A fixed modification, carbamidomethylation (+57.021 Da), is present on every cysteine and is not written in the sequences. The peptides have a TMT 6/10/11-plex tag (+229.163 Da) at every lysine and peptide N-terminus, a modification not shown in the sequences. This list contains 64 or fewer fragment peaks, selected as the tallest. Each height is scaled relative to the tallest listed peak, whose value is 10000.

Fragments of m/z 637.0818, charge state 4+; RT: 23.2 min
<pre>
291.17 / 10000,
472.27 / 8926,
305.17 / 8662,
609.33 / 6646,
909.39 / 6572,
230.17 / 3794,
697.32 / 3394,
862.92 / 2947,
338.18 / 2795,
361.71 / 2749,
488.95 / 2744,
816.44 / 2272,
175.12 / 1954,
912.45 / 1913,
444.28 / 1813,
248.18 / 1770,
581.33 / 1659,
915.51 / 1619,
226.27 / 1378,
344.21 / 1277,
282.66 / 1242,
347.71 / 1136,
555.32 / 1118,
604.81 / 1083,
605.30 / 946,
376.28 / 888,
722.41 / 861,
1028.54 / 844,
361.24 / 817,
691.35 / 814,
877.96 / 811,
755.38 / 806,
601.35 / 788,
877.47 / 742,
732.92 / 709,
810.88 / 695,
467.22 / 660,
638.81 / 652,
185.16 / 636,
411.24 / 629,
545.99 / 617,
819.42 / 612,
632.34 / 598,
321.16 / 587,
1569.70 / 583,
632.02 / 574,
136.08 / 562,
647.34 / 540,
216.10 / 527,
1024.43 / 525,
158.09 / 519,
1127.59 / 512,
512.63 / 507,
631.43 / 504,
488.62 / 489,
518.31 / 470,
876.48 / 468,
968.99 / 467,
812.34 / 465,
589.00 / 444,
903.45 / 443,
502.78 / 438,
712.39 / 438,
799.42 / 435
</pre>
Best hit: NQHLVSQQKDPDTEEYR, 99%
Formula: C103[13C]8H175N29[15N]2O37
Calculated monoisotopic mass: 2544.2974 Da
Mass error: +0.3 ppm
Protein match: Nucleoprotein TPR (TPR, P12270)
Protein's organism: Homo sapiens
Order not fixed by the main ion series: S6-Q7, T13-E14
Annotation:
<pre>
291.17 / 10000 <?>,
472.27 / 8926 <b2>,
305.17 / 8662 <b3(2+)>,
609.33 / 6646 <b3>,
909.39 / 6572 <y7>,
230.17 / 3794 <cleaved tag>,
697.32 / 3394 <y5>,
862.92 / 2947 <y12(2+)>,
338.18 / 2795 <y2>,
361.71 / 2749 <b4(2+)>,
488.95 / 2744 <?>,
816.44 / 2272 <?>,
175.12 / 1954 <y1>,
912.45 / 1913 <y13(2+)>,
444.28 / 1813 <a2>,
248.18 / 1770 <?>,
581.33 / 1659 <a3>,
915.51 / 1619 <?>,
226.27 / 1378 <?>,
344.21 / 1277 <b1>,
282.66 / 1242 <?>,
347.71 / 1136 <?>,
555.32 / 1118 <?>,
604.81 / 1083 <?>,
605.30 / 946 <?>,
376.28 / 888 <?>,
722.41 / 861 <b4>,
1028.54 / 844 <?>,
361.24 / 817 <?>,
691.35 / 814 <y9(2+)>,
877.96 / 811 <?>,
755.38 / 806 <y10(2+)>,
601.35 / 788 <?>,
877.47 / 742 <?>,
732.92 / 709 <?>,
810.88 / 695 <y11-17(2+)>,
467.22 / 660 <y3>,
638.81 / 652 <?>,
185.16 / 636 <?>,
411.24 / 629 <b5(2+)>,
545.99 / 617 <?>,
819.42 / 612 <?>,
632.34 / 598 <?>,
321.16 / 587 <y2-17>,
1569.70 / 583 <?>,
632.02 / 574 <?>,
136.08 / 562 <imm. Y>,
647.34 / 540 <?>,
216.10 / 527 <internal SQ>,
1024.43 / 525 <y8>,
158.09 / 519 <y1-17>,
1127.59 / 512 <?>,
512.63 / 507 <?>,
631.43 / 504 <?>,
488.62 / 489 <?>,
518.31 / 470 <?>,
876.48 / 468 <?>,
968.99 / 467 <y14(2+)>,
812.34 / 465 <y6>,
589.00 / 444 <?>,
903.45 / 443 <y13-18(2+)>,
502.78 / 438 <?>,
712.39 / 438 <?>,
799.42 / 435 <?>
</pre>

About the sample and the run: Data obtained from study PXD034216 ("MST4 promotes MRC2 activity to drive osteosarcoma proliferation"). The material is from Homo sapiens. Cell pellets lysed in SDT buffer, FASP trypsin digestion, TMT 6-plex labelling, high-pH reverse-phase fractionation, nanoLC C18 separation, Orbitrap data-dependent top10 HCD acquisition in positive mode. Conditions of this sample: strain: SaOS-2; material: osteosarcoma cells; tmt mix: MST4 overexpression and empty vector control, three replicates each. Digestion was done with trypsin. Setup: Orbitrap Fusion, HCD.